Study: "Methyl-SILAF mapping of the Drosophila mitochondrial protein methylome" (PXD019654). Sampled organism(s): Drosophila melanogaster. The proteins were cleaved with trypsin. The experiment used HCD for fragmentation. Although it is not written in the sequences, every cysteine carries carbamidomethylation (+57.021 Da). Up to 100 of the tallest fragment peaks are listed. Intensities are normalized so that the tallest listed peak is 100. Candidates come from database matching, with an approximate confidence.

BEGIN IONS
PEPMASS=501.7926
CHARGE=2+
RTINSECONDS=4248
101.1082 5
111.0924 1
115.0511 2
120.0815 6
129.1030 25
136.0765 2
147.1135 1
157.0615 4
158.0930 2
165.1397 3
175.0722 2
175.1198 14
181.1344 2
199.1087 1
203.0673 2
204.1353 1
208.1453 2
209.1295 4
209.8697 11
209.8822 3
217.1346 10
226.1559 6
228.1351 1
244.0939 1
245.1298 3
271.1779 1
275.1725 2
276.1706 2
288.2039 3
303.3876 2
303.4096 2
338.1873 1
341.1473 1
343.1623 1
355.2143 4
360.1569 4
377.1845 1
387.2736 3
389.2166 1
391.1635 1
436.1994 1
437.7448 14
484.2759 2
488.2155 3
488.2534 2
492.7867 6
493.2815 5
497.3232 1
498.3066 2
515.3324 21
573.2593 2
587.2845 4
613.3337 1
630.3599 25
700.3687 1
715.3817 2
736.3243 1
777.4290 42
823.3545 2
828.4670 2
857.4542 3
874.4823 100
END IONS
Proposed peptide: KPFDQVIR - 99%
Theoretical neutral mass: 1001.5658 Da
Error: +4.8 ppm
Share of listed intensity explained: 80%
Bond coverage: 7 of 7
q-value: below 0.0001
Order not shown by the fragments: none
What each peak is: 101.1082 (a(1)); 120.0815 (Imm-F); 158.0930 (y(1)-NH3); 175.1198 (y(1)); 208.1453 (b(2)-H2O); 209.1295 (b(2)-NH3); 217.1346 (int(PF-CO)); 226.1559 (b(2)); 228.1351 (int(QV)); 244.0939 (int(DQ)); 245.1298 (int(PF)); 271.1779 (y(2)-NH3); 288.2039 (y(2)); 343.1623 (int(DQV)); 355.2143 (b(3)-H2O); 360.1569 (int(PFD)); 387.2736 (y(3)); 389.2166 (y(6) 2+); 391.1635 (int(FDQ)); 437.7448 (y(7) 2+); 488.2155 (int(PFDQ)); 488.2534 (b(4)); 492.7867 (precursor-H2O 2+); 493.2815 (precursor-NH3 2+); 497.3232 (y(4)-H2O); 498.3066 (y(4)-NH3); 515.3324 (y(4)); 587.2845 (int(PFDQV)); 613.3337 (y(5)-NH3); 630.3599 (y(5)); 700.3687 (int(PFDQVI)); 715.3817 (b(6)); 777.4290 (y(6)); 828.4670 (b(7)); 857.4542 (y(7)-NH3); 874.4823 (y(7))